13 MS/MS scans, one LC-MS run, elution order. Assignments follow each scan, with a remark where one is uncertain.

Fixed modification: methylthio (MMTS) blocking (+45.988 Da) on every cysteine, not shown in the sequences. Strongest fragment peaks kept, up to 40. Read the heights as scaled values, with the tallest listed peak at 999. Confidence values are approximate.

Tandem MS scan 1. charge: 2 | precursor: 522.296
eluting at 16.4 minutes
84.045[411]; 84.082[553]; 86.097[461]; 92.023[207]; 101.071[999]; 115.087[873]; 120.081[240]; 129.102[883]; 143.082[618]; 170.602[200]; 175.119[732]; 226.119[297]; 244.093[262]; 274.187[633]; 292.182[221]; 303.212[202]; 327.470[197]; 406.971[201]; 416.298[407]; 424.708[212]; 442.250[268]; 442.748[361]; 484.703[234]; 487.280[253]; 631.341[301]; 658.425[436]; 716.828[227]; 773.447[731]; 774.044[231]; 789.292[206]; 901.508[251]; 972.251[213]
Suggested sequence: AAQDELLKR
Certainty: high
Taxon: Diaphorina citri | Observed mass: 1042.577 Da | Residues the ladder does not order: E5-L6
Annotation: 84.05 is Imm-E-H2O; 84.08 is Imm-K-NH3; 86.10 is Imm-L/I; 101.07 is Imm-Q; 115.09 is a2; 143.08 is b2; 175.12 is y1; 244.09 is int(QD); 303.21 is y2; 416.30 is y3; 442.25 is y7-H2O 2+; 442.75 is y7-NH3 2+; 658.43 is y5; 773.45 is y6; 901.51 is y7

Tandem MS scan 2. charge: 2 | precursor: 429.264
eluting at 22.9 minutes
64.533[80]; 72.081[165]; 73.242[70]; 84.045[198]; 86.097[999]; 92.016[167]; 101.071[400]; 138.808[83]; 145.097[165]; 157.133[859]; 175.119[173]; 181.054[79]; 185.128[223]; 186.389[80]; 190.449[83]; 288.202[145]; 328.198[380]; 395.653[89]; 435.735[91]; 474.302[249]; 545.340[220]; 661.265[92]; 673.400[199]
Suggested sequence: ALQASVLR
Certainty: high
Taxon: Diaphorina citri | Observed mass: 856.513 Da | Residues the ladder does not order: A1-L2, S5-V6
Annotation: 72.08 is Imm-V; 84.05 is Imm-Q-NH3; 86.10 is Imm-L/I; 101.07 is Imm-Q; 157.13 is a2; 175.12 is y1; 185.13 is b2; 288.20 is y2; 328.20 is y6-H2O 2+; 474.30 is y4; 545.34 is y5; 673.40 is y6

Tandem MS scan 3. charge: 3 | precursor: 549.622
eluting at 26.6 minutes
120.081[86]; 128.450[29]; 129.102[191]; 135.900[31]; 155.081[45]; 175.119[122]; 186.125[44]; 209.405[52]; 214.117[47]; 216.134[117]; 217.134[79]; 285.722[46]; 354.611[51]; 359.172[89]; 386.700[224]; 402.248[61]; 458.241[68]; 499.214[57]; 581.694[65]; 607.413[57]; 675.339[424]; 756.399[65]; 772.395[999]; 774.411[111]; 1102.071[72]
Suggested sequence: SKTPFNVTPGSEQVR
Certainty: fairly high
Taxon: Diaphorina citri | Observed mass: 1645.844 Da | Residues the ladder does not order: S1-K2, T3-N6, P9-E12, Q13-V14
Annotation: 120.08 is Imm-F; 155.08 is int(PG); 175.12 is y1; 214.12 is int(NV); 216.13 is b2; 359.17 is int(PFN); 386.70 is y7 2+; 402.25 is y3; 458.24 is int(PFNV); 499.21 is int(PGSEQ); 675.34 is b6; 756.40 is b7-H2O; 772.40 is y7; 774.41 is b7

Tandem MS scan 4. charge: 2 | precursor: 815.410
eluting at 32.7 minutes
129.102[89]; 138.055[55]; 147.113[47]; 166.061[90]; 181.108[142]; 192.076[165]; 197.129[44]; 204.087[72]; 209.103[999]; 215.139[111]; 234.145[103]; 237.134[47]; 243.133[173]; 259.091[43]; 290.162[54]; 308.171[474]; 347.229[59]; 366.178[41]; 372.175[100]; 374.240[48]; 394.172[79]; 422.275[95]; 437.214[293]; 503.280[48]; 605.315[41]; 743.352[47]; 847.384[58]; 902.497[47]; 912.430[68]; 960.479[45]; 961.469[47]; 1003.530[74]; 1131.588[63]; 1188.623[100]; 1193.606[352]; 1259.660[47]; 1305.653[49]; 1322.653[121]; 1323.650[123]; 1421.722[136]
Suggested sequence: AHVEPTYNIEEISK
Certainty: high
Taxon: Diaphorina citri | Observed mass: 1628.805 Da | Residues the ladder does not order: A1-H2, P5-N8
Annotation: 129.10 is y1-H2O; 147.11 is y1; 181.11 is a2; 209.10 is b2; 234.15 is y2; 237.13 is int(HV); 259.09 is int(EE); 290.16 is b3-H2O; 308.17 is b3; 347.23 is y3; 366.18 is int(HVE); 437.21 is b4; 605.32 is y5; 912.43 is b8; 1193.61 is y10; 1322.65 is y11; 1323.65 is y11 M+1; 1421.72 is y12
Probably co-isolated: LEEAGGATSAQIELNK (2+), giving 243.13 is b2; 372.18 is b3; 374.24 is y3; 503.28 is y4; 902.50 is y8; 1188.62 is y12; 1259.66 is y13

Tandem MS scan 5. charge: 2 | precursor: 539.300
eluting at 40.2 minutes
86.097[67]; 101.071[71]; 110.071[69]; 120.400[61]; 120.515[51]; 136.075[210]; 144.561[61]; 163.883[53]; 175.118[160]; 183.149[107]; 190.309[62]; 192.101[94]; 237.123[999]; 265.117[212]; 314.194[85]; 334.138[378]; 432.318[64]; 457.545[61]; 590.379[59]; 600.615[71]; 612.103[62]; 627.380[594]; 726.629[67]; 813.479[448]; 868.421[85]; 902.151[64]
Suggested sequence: TYSVPLIER
Certainty: fairly high
Taxon: Diaphorina citri | Observed mass: 1076.585 Da | Residues the ladder does not order: T1-Y2, S3-V4, P5-E8
Annotation: 86.10 is Imm-L/I; 136.08 is Imm-Y; 175.12 is y1; 237.12 is a2; 265.12 is b2; 314.19 is y5 2+; 334.14 is b3-H2O; 627.38 is y5; 813.48 is y7

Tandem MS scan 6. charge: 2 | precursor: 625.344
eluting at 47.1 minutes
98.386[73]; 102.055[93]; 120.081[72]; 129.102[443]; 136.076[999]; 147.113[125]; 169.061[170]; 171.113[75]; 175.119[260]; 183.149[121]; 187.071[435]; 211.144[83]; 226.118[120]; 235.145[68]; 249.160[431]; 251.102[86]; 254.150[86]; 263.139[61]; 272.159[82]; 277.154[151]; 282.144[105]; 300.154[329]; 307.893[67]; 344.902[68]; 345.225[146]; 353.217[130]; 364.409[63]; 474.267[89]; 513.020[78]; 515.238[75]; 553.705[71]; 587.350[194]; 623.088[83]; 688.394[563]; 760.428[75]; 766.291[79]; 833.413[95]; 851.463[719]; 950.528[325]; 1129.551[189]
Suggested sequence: EGIVYTIEAVR
Certainty: high
Taxon: Diaphorina citri | Observed mass: 1248.673 Da | Residues the ladder does not order: E1-G2, A9-V10
Annotation: 102.06 is a1; 136.08 is Imm-Y; 169.06 is b2-H2O; 171.11 is int(GI); 175.12 is y1; 187.07 is b2; 235.15 is int(VY-CO); 263.14 is int(VY); 272.16 is a3; 282.14 is b3-H2O; 300.15 is b3; 345.23 is y3; 474.27 is y4; 587.35 is y5; 688.39 is y6; 851.46 is y7; 950.53 is y8

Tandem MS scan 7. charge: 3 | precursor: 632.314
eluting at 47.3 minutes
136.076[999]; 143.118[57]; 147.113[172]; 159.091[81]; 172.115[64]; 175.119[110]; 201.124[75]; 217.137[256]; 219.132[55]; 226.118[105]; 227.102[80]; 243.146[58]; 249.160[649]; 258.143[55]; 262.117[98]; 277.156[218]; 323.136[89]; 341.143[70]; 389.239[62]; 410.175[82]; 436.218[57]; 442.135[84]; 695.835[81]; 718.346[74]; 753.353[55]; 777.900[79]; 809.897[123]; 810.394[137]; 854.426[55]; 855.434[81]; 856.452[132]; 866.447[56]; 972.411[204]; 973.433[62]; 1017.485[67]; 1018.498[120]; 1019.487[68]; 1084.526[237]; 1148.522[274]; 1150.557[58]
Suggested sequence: YLIDNKPEM[Oxidation]WAELEK
Certainty: high
Taxon: Diaphorina citri | Observed mass: 1893.920 Da | Residues the ladder does not order: N5-K6, P7-E12
Annotation: 136.08 is Imm-Y; 147.11 is y1; 159.09 is Imm-W; 227.10 is int(PE); 243.15 is int(NK); 249.16 is a2; 258.14 is y2-H2O; 277.16 is b2; 389.24 is y3; 695.84 is y11 2+; 753.35 is y12 2+; 777.90 is y13-CH4SO 2+; 809.90 is y13 2+; 810.39 is b13 2+; 866.45 is y14 2+; 1084.53 is y9-CH4SO; 1148.52 is y9

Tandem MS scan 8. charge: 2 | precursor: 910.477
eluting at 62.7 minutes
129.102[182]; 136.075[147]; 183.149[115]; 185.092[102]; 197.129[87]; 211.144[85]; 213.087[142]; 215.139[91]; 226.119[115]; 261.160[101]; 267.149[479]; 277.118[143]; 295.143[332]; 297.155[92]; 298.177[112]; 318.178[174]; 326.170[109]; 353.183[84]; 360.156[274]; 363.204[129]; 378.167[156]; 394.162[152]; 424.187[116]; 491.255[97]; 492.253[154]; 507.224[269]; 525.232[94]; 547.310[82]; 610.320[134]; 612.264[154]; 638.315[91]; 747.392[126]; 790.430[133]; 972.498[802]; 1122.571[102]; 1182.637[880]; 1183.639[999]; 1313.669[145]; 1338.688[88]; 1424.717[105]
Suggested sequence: FFETLPIPQAEADTLK
Certainty: fairly high
Taxon: Diaphorina citri | Observed mass: 1818.939 Da | Residues the ladder does not order: P6-I7, P8-Q9, A10-E11, A12-K16
Annotation: 129.10 is y1-H2O; 183.15 is int(LP-CO); 197.13 is int(TL-H2O); 211.14 is int(LP); 215.14 is int(TL); 226.12 is int(PQ); 267.15 is a2; 277.12 is int(FE); 295.14 is b2; 297.16 is int(PQA); 360.16 is int(FET-H2O); 378.17 is int(FET); 424.19 is b3; 507.22 is b4-H2O; 525.23 is b4; 547.31 is y5; 610.32 is a5; 612.26 is int(PQAEAD); 638.32 is b5; 747.39 is y7; 972.50 is y9; 1182.64 is y11; 1183.64 is y11 M+1

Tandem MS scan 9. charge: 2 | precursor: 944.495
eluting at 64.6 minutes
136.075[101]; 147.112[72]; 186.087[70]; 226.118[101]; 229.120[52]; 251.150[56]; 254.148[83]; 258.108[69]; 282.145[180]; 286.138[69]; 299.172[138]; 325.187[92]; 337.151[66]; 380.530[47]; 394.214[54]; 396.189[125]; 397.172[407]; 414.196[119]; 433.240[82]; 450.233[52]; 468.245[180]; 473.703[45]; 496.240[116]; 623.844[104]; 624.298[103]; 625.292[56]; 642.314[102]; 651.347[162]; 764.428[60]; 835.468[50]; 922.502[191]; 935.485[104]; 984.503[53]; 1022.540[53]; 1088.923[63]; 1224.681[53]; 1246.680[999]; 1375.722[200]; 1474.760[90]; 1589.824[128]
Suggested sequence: QGIDVEPQVSAIFANATK
Certainty: high
Taxon: Diaphorina citri | Observed mass: 1886.975 Da | Residues the ladder does not order: Q1-G2, P7-V9, F13-A14, N15-T17
Annotation: 147.11 is y1; 186.09 is b2; 226.12 is int(PQ); 229.12 is int(ID); 282.15 is b3-NH3; 286.14 is int(GID); 299.17 is b3; 325.19 is int(PQV); 396.19 is b4-H2O; 397.17 is b4-NH3; 414.20 is b4; 433.24 is y4; 496.24 is b5-NH3; 623.84 is y12 2+; 624.30 is b6-H2O; 642.31 is b6; 651.35 is y6; 764.43 is y7; 835.47 is y8; 922.50 is y9; 935.49 is precursor-H2O 2+; 1246.68 is y12; 1375.72 is y13; 1589.82 is y15

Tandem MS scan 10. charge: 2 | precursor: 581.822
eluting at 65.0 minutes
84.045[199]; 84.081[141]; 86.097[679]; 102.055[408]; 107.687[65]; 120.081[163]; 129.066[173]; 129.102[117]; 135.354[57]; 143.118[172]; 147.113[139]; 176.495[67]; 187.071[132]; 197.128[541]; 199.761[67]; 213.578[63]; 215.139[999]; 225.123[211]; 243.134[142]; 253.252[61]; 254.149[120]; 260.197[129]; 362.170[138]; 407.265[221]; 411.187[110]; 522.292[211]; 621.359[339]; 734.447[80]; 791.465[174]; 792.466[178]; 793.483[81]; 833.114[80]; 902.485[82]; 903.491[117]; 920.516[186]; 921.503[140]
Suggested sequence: EIEGIVDFLK
Certainty: high
Taxon: Diaphorina citri | Observed mass: 1161.629 Da | Residues the ladder does not order: E1-I2
Annotation: 84.05 is Imm-E-H2O; 84.08 is Imm-K-NH3; 86.10 is Imm-L/I; 102.06 is a1; 120.08 is Imm-F; 129.10 is y1-H2O; 147.11 is y1; 187.07 is int(EG); 215.14 is a2; 225.12 is b2-H2O; 243.13 is b2; 260.20 is y2; 362.17 is int(VDF); 407.27 is y3; 411.19 is b4-H2O; 522.29 is y4; 621.36 is y5; 734.45 is y6; 791.47 is y7; 792.47 is y7 M+1; 920.52 is y8

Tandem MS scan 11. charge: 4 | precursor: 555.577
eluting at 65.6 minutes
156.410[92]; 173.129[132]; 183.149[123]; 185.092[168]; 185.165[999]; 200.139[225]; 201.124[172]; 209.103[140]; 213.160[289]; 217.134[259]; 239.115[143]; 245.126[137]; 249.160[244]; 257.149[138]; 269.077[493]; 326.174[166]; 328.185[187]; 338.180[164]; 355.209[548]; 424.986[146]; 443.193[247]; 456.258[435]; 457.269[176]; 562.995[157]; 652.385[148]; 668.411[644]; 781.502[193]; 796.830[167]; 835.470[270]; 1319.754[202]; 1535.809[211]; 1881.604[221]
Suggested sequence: VIDPFTVKPLDVNLIVTHAK
Certainty: fairly high
Taxon: Diaphorina citri | Observed mass: 2218.279 Da | Residues the ladder does not order: V1-I2, P4-K8, P9-N13, I15-V16, H18-K20
Annotation: 185.17 is a2; 200.14 is y2-H2O; 201.12 is y2-NH3; 209.10 is int(HA); 213.16 is b2; 239.12 is int(TH); 326.17 is int(IDP); 328.19 is b3; 338.18 is y3-NH3; 355.21 is y3; 456.26 is y4; 668.41 is y6; 781.50 is y7; 1319.75 is y12

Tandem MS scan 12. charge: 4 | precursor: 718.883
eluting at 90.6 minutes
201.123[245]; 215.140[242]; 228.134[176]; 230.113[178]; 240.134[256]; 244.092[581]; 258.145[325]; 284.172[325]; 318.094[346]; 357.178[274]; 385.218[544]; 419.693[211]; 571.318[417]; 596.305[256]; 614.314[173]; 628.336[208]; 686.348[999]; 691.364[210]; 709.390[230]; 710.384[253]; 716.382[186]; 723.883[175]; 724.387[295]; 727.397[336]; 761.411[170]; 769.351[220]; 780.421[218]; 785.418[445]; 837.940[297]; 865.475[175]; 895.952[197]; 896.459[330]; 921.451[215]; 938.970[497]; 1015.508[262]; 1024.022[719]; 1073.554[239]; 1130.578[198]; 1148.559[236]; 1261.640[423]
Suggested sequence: VGTLDQLVGLSDDLGKLDTFVDSVTHK
Certainty: high
Taxon: Diaphorina citri | Observed mass: 2871.503 Da | Residues the ladder does not order: V1-T3, L4-Q6, G9-L10, S11-D12, G15-K16, D18-F20, S23-V24, H26-K27
Annotation: 201.12 is int(LS); 215.14 is int(TL); 240.13 is b3-H2O; 244.09 is int(DQ); 258.15 is b3; 284.17 is y2; 318.09 is int(SDD); 357.18 is int(LDQ); 385.22 is y3; 571.32 is y5; 596.31 is b6-H2O; 614.31 is b6; 686.35 is y6; 709.39 is b7-H2O; 723.88 is y13 2+; 724.39 is y13 2+ M+1; 727.40 is b7; 780.42 is y14 2+; 785.42 is y7; 837.94 is y15 2+; 865.48 is b9-H2O; 938.97 is y17 2+; 1024.02 is y19 2+; 1073.55 is y20 2+; 1148.56 is y10; 1261.64 is y11

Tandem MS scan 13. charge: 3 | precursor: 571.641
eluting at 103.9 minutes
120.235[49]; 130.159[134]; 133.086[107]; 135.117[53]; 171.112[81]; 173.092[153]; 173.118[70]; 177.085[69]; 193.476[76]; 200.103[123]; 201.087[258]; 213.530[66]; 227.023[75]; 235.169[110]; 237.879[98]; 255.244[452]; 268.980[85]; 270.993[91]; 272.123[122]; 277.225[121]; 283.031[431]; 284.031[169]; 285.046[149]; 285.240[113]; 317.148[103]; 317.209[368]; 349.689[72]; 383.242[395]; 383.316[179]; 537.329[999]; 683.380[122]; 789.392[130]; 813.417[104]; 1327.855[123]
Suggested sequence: AEAQIAVEVAEALVAAAS
Certainty: low
Observed mass: 1711.901 Da
Annotation: 173.09 is a2; 177.09 is y2; 201.09 is b2; 272.12 is b3; 683.38 is b7

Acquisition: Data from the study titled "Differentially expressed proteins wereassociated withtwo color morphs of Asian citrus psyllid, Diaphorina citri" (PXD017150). The sample derives from Diaphorina citri. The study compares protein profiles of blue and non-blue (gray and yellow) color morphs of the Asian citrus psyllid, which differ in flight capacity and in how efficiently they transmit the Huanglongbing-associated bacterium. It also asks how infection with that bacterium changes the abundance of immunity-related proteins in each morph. Whole psyllids cryoground, TCA/acetone precipitation, urea/TEAB resuspension, DTT reduction, MMTS alkylation, trypsin digestion, MCX SPE cleanup; LC-MS/MS on a Q Exactive. The proteins underwent trypsin digestion. Note that the instrument was Q Exactive.